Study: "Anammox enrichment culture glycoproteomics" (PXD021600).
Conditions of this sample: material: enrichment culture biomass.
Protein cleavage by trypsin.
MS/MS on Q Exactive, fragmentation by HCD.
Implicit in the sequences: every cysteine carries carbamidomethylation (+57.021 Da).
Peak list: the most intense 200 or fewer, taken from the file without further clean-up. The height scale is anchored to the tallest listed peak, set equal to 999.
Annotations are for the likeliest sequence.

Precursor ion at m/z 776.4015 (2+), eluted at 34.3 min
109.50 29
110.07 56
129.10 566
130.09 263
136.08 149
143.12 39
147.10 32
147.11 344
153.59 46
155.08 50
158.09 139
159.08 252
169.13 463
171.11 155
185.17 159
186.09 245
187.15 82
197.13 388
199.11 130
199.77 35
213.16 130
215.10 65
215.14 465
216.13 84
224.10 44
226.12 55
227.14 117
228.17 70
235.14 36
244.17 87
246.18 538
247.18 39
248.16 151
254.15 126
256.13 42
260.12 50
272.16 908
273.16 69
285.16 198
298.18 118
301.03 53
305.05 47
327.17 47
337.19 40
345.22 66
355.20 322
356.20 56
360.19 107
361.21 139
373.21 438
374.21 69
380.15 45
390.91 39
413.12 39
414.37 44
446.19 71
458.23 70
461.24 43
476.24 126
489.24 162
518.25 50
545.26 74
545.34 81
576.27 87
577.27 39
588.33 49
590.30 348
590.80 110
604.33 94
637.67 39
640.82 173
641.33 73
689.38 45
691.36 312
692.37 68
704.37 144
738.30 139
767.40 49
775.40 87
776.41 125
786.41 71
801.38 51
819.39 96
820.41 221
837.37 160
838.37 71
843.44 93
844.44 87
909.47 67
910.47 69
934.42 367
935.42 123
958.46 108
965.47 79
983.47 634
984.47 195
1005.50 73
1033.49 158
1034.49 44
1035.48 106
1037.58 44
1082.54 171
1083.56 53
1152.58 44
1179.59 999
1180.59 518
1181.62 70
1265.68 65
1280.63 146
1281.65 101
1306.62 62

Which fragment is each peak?
1179.59 = y10+ | 272.16 = b3+ | 983.47 = y8+ | 129.10 = y1-H2O+ | 246.18 = y2+ | 1180.59 = y10+ isotope | 215.14 = internal IT | 169.13 = internal PV-CO | 373.21 = b4+ | 197.13 = internal PV | 590.30 = y10++ | 147.11 = y1+ | 355.20 = b4-H2O+ | 691.36 = y6+ | 130.09 = y1-NH3+ | 159.08 = b2+ | 820.41 = y7+ | 984.47 = y8+ isotope | 640.82 = y11++ | 1082.54 = y9+ | 489.24 = internal PVYE | 171.11 = internal GI | 136.08 = Y immonium | 1280.63 = y11+ | 704.37 = internal PVYESK | 361.21 = y3+ | 199.11 = internal TP | 476.24 = y4+ | 254.15 = b3-H2O+ | 776.41 = p++ | 298.18 = internal TPV | 590.80 = y10++ isotope | 360.19 = internal PVY | 604.33 = y5+ | 244.17 = a3+ | 576.27 = internal PVYES | 216.13 = internal SK | 187.15 = internal IT-CO | 965.47 = y8-H2O+ | 641.33 = y11++ isotope | 446.19 = internal SKDD | 458.23 = y4-H2O+ | 228.17 = y2-H2O+ | 273.16 = b3+ isotope | 374.21 = b4+ isotope | 692.37 = y6+ isotope | 345.22 = a4+ | 215.10 = internal DV | 1306.62 = b12+ | 356.20 = b4-H2O+ isotope | 767.40 = p-H2O++ | 380.15 = internal YES | 461.24 = internal TPVY | 143.12 = internal GI-CO | 577.27 = internal PVYES isotope | 247.18 = y2+ isotope

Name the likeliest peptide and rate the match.
TGITPVYESKDDVK
ID confidence: 99%
Also possible: none in contention

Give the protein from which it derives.
Nitrite oxidoreductase subunit A (narG, Q1PZD8, Kuenenia stuttgartiensis), residues 723 to 736.

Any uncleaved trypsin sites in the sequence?
1 missed, following K10.

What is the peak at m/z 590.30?
For m/z 590.30, the assignment is y10++: the last 10 residues (PVYESKDDVK), charge 2+.

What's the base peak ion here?
Peak m/z 1179.59 -> y10+: the last 10 residues (PVYESKDDVK), charge 1+.